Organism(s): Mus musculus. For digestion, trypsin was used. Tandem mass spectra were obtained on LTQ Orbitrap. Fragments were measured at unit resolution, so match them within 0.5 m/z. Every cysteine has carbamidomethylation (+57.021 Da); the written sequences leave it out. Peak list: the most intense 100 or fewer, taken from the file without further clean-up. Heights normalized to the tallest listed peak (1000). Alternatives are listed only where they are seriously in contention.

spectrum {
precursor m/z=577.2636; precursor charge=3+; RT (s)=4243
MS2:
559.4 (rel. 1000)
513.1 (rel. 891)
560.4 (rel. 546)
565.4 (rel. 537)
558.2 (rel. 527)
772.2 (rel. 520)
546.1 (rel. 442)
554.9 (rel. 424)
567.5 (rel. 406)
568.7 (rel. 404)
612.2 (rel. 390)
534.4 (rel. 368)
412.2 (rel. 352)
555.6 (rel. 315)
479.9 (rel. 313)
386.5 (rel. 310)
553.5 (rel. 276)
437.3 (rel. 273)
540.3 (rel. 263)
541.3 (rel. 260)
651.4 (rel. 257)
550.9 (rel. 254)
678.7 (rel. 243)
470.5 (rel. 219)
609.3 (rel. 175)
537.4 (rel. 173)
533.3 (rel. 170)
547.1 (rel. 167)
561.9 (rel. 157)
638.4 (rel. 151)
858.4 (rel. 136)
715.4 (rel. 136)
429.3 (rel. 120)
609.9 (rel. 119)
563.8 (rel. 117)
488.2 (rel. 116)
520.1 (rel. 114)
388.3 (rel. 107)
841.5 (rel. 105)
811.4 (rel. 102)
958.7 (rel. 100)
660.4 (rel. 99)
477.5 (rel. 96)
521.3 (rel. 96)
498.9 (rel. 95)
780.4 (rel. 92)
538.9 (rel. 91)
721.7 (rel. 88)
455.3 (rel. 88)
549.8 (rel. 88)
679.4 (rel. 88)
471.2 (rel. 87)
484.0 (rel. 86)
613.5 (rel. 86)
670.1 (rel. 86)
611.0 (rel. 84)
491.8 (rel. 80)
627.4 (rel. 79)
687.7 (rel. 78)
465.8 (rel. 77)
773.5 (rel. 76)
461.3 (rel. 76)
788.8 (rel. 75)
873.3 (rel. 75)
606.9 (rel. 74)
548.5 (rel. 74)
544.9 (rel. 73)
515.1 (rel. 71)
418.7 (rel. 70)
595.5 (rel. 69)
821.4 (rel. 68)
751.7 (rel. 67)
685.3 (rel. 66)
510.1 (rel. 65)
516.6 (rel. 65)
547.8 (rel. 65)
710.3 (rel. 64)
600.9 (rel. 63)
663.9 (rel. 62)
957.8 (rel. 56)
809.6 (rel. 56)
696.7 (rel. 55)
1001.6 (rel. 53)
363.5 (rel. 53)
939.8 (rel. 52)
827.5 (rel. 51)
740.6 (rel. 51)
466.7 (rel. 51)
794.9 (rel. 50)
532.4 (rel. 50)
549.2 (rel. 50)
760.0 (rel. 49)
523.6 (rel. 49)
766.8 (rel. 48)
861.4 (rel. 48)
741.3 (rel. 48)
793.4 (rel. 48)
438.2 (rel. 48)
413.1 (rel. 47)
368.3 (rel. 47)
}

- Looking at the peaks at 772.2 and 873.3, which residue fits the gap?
  The difference is 101.1, which corresponds to threonine (T), residue mass 101.0.

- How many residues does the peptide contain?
  Number of residues: 14.

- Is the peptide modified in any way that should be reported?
  Yes, the peptide is modified: a heavy SILAC label on R14.

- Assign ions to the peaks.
  412.2 y3
513.1 y4
612.2 y5
772.2 y6
386.5 y6++
873.3 y7
437.3 y7++
687.7 y11++
710.3 b6
429.3 b7++
479.9 b8++
559.4 b9++
609.3 b10++
413.1 y3 iso1

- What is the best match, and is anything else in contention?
  AFHPPCFTCVTCAR(+6)
Match probability: 99%

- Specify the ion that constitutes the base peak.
  Assignment for m/z 559.4: b9++, i.e. the first 9 residues (AFHPPCFTC), charge 2+.

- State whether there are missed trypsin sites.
  No, none.

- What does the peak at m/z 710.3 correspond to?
  m/z 710.3 is assigned as b6, that is, the first 6 residues (AFHPPC), charge 1+.

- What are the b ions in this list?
  b6, b7, b8, b9 and b10.